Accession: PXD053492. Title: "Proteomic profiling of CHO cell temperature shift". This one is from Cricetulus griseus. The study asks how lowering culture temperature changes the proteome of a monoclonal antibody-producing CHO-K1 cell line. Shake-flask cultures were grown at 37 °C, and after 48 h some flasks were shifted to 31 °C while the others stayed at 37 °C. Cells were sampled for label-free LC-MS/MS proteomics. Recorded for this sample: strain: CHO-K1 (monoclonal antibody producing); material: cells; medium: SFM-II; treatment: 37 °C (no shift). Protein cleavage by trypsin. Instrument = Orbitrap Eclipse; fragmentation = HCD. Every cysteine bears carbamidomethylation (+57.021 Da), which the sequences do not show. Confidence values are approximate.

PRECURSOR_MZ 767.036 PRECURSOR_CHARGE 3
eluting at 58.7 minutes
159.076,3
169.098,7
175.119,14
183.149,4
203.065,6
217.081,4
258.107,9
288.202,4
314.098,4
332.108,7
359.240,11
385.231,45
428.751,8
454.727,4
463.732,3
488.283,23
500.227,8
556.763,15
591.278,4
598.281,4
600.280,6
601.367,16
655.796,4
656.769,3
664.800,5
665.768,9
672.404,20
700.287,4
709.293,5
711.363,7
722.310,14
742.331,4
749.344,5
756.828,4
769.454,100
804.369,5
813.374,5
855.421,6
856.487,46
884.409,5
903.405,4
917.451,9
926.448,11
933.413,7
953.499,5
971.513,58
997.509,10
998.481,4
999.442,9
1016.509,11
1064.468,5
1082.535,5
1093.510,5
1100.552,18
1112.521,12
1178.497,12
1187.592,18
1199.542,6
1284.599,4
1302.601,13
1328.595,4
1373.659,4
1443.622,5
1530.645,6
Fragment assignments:
y7: 769.454
y9: 971.513
y8: 856.487
y7^2+: 385.231
y4: 488.283
y6: 672.404
y10: 1100.552
y11: 1187.592
y5: 601.367
b11^2+: 556.763
y1: 175.119
b14^2+: 722.310
y12: 1302.601
b11: 1112.521
b9: 926.448
y3: 359.240
int(EQ): 258.107
y8^2+: 428.751
b6: 711.363
int(DSE): 332.108
int(PA): 169.098
b12^2+: 600.280
int(DS): 203.065
b8: 855.421
b15: 1530.645
b12: 1199.542
y9-18: 953.499
b14: 1443.622
y21^2+: 1093.510
y10-18: 1082.535
b13^2+: 664.800
y12-18: 1284.599
int(PKDEQ): 598.281
b12-18^2+: 591.278
b13: 1328.595
y13: 1373.659
b13-18^2+: 655.796
int(SE): 217.081
y2: 288.202
b15-18^2+: 756.828
b9-18^2+: 454.727
int(DSE-18): 314.098
a2: 183.149
b9^2+: 463.732
int(SA): 159.076
Top hit: IPKDEQGSAADSEDSPAIEAIR, 0.99
Elemental formula: C95H155N27O39 | Species: Cricetulus griseus | Neutral mass: 2298.086 Da